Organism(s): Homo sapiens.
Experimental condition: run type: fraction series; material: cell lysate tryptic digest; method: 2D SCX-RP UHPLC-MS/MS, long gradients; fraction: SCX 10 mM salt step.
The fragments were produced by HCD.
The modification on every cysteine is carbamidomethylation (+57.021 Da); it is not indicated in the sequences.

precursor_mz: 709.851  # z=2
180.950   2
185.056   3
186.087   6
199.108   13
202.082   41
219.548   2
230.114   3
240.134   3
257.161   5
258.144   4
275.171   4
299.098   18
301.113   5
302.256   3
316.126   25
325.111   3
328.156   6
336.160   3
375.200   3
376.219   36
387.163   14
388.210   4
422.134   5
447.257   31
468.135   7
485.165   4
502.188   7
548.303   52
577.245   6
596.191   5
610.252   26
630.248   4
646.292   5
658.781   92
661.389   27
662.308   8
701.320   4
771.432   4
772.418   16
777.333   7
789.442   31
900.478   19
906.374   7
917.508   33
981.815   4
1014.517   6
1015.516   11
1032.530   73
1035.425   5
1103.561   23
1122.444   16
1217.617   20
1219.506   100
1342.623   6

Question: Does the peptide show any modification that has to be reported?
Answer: None to report.

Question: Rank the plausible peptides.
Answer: SNNADQQLTATQK, very strong

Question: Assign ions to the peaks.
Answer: [(185.056, "b2-17"), (186.087, "int. NA"), (202.082, "b2"), (230.114, "int. TQ"), (257.161, "y2-18"), (258.144, "y2-17"), (275.171, "y2"), (299.098, "b3-17"), (301.113, "int. NAD"), (316.126, "b3"), (376.219, "y3"), (387.163, "b4"), (447.257, "y4"), (485.165, "b5-17"), (502.188, "b5"), (548.303, "y5"), (630.248, "b6"), (661.389, "y6"), (771.432, "y7-18"), (772.418, "y7-17"), (789.442, "y7"), (900.478, "y8-17"), (917.508, "y8"), (1014.517, "y9-18"), (1015.516, "y9-17"), (1032.530, "y9"), (1103.561, "y10"), (1217.617, "y11")]

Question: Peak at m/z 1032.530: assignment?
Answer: mz=1032.530; ion=y9; description=the last 9 residues (DQQLTATQK), charge 1+

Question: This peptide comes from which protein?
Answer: Importin subunit alpha-6 (KPNA5, O15131), residues 94 to 106.

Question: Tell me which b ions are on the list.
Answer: b2, b3, b4, b5 and b6.